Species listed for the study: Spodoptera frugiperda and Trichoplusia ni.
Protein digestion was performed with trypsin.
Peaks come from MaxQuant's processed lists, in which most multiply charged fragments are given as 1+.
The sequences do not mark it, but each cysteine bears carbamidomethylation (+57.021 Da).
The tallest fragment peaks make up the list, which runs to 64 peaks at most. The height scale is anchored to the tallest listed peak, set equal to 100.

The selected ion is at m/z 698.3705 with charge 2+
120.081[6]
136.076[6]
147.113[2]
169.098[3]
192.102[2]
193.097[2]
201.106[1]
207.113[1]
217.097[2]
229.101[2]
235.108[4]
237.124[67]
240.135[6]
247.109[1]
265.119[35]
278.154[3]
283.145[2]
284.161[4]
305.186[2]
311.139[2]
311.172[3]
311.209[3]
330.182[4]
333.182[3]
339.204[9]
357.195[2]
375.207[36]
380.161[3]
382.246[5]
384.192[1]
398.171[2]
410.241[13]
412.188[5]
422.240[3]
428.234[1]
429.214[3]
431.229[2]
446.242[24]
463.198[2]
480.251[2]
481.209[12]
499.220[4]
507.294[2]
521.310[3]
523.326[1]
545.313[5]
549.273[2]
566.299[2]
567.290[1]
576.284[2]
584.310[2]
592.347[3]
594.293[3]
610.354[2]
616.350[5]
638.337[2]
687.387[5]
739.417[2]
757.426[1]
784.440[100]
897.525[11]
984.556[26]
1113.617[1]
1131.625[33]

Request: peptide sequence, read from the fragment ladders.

A neutral mass of 1394.726 Da follows from the precursor at m/z 698.3705 with charge 2+.

From the C-terminus, the y series, with water plus one proton (19.018) as its origin:
y1 147.113: +128.095 = K
y2 278.154: +131.041 = M
y3 375.207: +97.053 = P
y4 446.242: +71.035 = A
y5 545.313: +99.071 = V
y6 616.350: +71.037 = A
y7 687.387: +71.037 = A
y8 784.440: +97.053 = P
y9 897.525: +113.085 = L/I
y10 984.556: +87.031 = S
y11 1131.625: +147.069 = F
Intact peptide (MH+) less the final y ion: 264.11 = maybe T + Y; order not shown

b ions, from the N-terminus, starting at a proton (1.007):
b2 265.119: +264.112 = maybe T + Y; order not shown
b3 412.188: +147.069 = F
b4 499.220: +87.032 = S

Partial sequence: <264.112>FSLPAAVAPMK. Leu and Ile weigh the same, so both are written L.

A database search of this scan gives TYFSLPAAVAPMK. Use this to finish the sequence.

264.112 = TY (calculated 264.111)
Whole peptide: calculated 1394.727 Da, measured 1394.726.

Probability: 0.99
Identified fragments:
y1 147.113
y2 278.154
y3 375.207
y4 446.242
y5 545.313
y6 616.350
y7 687.387
y8 784.440
y9 897.525
y10 984.556
y11 1131.625
b2 265.119
b3 412.188
b4 499.220
y3-H2O 357.195
y4-H2O 428.234
y4-NH3 429.214
y11-H2O 1113.617
b2-H2O 247.109
b4-H2O 481.209
b5-H2O 594.293
a2 237.124
a3 384.192
internal-PA 169.098
internal-PM-CO 201.106
internal-FS-CO 207.113
internal-FS-H2O 217.097
internal-PM 229.101
internal-FS 235.108
internal-PAA 240.135
internal-YF-CO 283.145
internal-YF 311.139
internal-PAAV 339.204
internal-YFS-H2O 380.161
internal-YFS 398.171
internal-PAAVA 410.241
internal-PAAVAP 507.294
imm F 120.081
imm Y 136.076